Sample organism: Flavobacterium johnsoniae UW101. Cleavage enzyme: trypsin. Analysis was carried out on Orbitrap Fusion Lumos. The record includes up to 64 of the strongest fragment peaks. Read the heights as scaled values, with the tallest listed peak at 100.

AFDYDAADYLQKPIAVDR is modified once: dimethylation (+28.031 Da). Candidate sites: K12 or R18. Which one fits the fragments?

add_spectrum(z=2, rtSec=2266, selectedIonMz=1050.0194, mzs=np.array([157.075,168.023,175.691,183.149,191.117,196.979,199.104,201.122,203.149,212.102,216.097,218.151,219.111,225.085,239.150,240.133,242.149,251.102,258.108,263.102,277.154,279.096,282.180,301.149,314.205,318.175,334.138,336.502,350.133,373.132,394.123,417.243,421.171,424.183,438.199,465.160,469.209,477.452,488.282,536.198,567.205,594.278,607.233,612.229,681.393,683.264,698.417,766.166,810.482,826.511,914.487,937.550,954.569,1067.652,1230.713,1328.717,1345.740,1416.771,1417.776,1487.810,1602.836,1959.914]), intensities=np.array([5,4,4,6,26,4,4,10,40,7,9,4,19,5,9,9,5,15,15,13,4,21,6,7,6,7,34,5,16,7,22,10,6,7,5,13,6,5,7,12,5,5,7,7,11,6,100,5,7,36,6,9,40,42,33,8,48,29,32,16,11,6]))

Fits R18, not K12: y1 at 203.149, y3 at 417.243 and y6 at 698.417. The modification resides on R18; written in full, AFDYDAADYLQKPIAVDR[Dimethyl].

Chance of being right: 90%
Ion assignments:
698.417 y6
1345.740 y11
1067.652 y9
203.149 y1
954.569 y8
826.511 y7
334.138 b3
1230.713 y10
1417.776 y12 13C
1416.771 y12
191.117 a2
394.123 DYD internal
279.096 DY internal
219.111 b2
1487.810 y13
350.133 YDA internal
251.102 DY-CO internal
258.108 DAA internal
263.102 FD internal
465.160 DYDA internal
1602.836 y14
681.393 y6-NH3
417.243 y3
937.550 y8-NH3
1328.717 y11-NH3
373.132 DAAD internal
612.229 b5
488.282 y4
301.149 y2-NH3
318.175 y2
282.180 PIA internal
683.264 b6
421.171 YDAA internal
242.149 LQ internal
277.154 YL internal